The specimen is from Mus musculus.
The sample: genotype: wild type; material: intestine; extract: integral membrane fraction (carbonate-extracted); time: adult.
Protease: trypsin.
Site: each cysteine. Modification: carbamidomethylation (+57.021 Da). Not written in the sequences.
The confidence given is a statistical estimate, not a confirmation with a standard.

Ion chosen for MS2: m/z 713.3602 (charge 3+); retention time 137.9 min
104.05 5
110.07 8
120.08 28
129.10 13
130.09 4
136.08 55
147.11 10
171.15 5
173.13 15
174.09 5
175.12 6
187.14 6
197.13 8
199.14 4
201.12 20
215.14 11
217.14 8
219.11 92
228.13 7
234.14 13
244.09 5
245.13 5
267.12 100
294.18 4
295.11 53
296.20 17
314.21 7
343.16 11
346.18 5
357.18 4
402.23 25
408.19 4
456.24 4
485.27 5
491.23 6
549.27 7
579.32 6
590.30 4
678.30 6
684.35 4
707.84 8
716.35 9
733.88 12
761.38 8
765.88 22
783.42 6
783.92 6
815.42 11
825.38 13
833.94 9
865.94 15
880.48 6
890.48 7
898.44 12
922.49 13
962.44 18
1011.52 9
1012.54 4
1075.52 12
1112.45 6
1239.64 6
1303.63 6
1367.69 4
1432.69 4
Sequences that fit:
1) YMLTVVQDILHFEM(+15.99)PASK: confident
Modifications: oxidation on M14
Precursor error: -0.0 ppm
Matched intensity: 83%
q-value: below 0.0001
Protein match: Microsomal triglyceride transfer protein large subunit (Mttp, O08601)
Taxon: Mus musculus
Order not shown by the fragments: Y1-M2, D8-I9, F12-E13, P15-A16
Identified fragments: y1 at 147.11; y2 at 234.14; y4 at 402.23; y5 at 549.27; y7 at 825.38; y8 at 962.44; y9 at 1075.52; y11 at 1303.63; y12^2 at 716.35; y13^2 at 765.88; y14^2 at 815.42; y15^2 at 865.94; y16^2 at 922.49; b2 at 295.11; b3 at 408.19; y1-18 at 129.10; y1-17 at 130.09; y5-64 at 485.27; y7-64 at 761.38; y8-64 at 898.44; y9-64 at 1011.52; y11-64 at 1239.64; y12-64 at 1367.69; y12-64^2 at 684.35; y12-17^2 at 707.84; y13-64^2 at 733.88; y14-64^2 at 783.42; y15-64^2 at 833.94; y16-64^2 at 890.48; b4-18 at 491.23; b5-18 at 590.30; a2 at 267.12; int. VV-28 at 171.15; int. TV-28 at 173.13; int. LT-28 at 187.14; int. LT-18 at 197.13; int. VV at 199.14; int. TV at 201.12; int. LT at 215.14; int. ML-28 at 217.14; int. VQ at 228.13; int. QD at 244.09; int. ML at 245.13; int. LTV-18 at 296.20; int. LTV at 314.21; int. VQD at 343.16; int. MLT at 346.18; int. QDI at 357.18; int. VQDI at 456.24; imm M at 104.05; imm H at 110.07; imm F at 120.08; imm Y at 136.08; y14-64^2 M+1 at 783.92